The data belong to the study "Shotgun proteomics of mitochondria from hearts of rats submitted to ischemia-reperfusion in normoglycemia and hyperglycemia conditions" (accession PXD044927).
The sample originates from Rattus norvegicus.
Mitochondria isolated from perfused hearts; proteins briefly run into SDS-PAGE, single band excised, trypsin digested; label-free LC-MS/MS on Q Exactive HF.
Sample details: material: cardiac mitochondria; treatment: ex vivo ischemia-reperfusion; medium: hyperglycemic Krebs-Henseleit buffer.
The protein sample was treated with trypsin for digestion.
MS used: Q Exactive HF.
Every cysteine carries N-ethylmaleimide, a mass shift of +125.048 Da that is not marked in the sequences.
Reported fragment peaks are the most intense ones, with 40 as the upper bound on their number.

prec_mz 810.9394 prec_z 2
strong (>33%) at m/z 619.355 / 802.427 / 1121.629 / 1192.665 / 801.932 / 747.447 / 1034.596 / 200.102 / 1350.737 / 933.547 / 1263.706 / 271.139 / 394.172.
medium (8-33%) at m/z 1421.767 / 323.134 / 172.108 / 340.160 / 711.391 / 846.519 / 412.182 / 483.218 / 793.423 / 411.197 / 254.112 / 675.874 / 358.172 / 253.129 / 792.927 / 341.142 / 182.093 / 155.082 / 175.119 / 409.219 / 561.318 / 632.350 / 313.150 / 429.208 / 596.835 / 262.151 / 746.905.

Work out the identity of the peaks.
y1	175.119
y2	262.151
y3	409.219
y5	619.355
y6	747.447
y7	846.519
y8	933.547
y9	1034.596
y10	1121.629
y10^2	561.318
y11	1192.665
y11^2	596.835
y12	1263.706
y12^2	632.350
y13	1350.737
y13^2	675.874
y14	1421.767
y14^2	711.391
y15^2	746.905
b2	200.102
b3	271.139
b4	358.172
b5	429.208
b2-H2O	182.093
b3-H2O	253.129
b3-NH3	254.112
b4-H2O	340.160
b4-NH3	341.142
b5-H2O	411.197
b5-NH3	412.182
b6-NH3	483.218
a2	172.108
precursor-H2O^2	801.932
precursor-NH3^2	802.427

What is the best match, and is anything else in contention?
QAASAASTSVKPIFSR
Chance of being right: 99%
Other possibilities: none

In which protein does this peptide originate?
NADH dehydrogenase [ubiquinone] 1 alpha subcomplex subunit 6 (Ndufa6, D4A3V2), residues 10 to 25.

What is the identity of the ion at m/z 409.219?
The ion y3 accounts for m/z 409.219: the last 3 residues (FSR), charge 1+.

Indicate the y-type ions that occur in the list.
y1, y2, y3, y5, y6, y7, y8, y9, y10, y11, y12, y13, y14 and y15.